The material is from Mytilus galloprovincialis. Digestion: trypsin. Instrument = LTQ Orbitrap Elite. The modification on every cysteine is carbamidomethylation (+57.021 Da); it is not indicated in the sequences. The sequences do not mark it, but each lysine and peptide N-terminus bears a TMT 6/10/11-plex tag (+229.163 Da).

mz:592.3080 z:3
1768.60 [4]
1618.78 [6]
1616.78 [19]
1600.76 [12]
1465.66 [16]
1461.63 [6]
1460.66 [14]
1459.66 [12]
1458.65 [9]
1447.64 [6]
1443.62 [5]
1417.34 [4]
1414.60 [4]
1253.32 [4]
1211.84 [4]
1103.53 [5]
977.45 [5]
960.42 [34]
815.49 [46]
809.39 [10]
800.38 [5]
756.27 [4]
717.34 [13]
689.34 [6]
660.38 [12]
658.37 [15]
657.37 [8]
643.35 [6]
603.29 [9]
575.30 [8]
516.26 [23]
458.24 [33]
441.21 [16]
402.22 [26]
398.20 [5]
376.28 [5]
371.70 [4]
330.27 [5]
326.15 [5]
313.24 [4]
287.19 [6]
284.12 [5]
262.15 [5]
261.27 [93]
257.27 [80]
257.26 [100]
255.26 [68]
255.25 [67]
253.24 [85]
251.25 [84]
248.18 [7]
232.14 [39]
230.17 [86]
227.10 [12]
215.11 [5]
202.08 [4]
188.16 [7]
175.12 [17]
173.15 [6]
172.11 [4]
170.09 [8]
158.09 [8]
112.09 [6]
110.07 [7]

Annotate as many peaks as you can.
175.12 [y1]; 232.14 [y2]; 458.24 [y4]; 815.49 [y5]; 287.19 [b1]; 402.22 [b2]; 516.26 [b3]; 603.29 [b4]; 717.34 [b5]; 960.42 [b7]; 158.09 [y1-NH3]; 215.11 [y2-NH3]; 441.21 [y4-NH3]; 575.30 [a4]; 689.34 [a5]; 284.12 [int PEG]; 112.09 [immonium R-NH3]; 230.17 [tag ion]

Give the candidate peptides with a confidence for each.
{"GDNSNQDKPEGR": 0.99}